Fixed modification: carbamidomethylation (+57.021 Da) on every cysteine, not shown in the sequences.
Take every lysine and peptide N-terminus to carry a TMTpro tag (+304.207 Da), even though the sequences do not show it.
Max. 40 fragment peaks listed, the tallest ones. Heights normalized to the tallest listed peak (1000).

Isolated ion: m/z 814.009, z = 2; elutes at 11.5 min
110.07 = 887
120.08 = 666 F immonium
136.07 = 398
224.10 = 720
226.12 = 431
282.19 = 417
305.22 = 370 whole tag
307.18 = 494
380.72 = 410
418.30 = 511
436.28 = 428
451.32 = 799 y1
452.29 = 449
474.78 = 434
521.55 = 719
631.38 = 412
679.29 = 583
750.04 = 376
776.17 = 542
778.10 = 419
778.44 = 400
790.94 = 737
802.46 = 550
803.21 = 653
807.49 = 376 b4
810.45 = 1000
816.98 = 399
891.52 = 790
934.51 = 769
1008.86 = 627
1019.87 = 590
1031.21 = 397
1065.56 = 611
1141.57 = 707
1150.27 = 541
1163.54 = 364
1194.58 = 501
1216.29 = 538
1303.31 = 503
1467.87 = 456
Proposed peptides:
* FLELQQLK - 0.90
PTMs: only the fixed ones; Formula: C64[13C]14H129N13[15N]4O19; Calculated mass: 1626.0002 Da; Backbone bonds with an ion: 2 of 7; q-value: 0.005; Organism: Homo sapiens; Neutral mass: 1626.003 Da; Stretches of unproven order: F1-L4, Q5-L7

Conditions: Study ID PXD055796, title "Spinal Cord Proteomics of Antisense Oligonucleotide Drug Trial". The sample was prepared from Homo sapiens. Experimental condition: run type: fraction series; material: spinal cord tissue; extract: high-pH reversed-phase peptide fraction; fraction: 24. Digestion: trypsin. Note that the data were acquired on Orbitrap Astral with HCD fragmentation.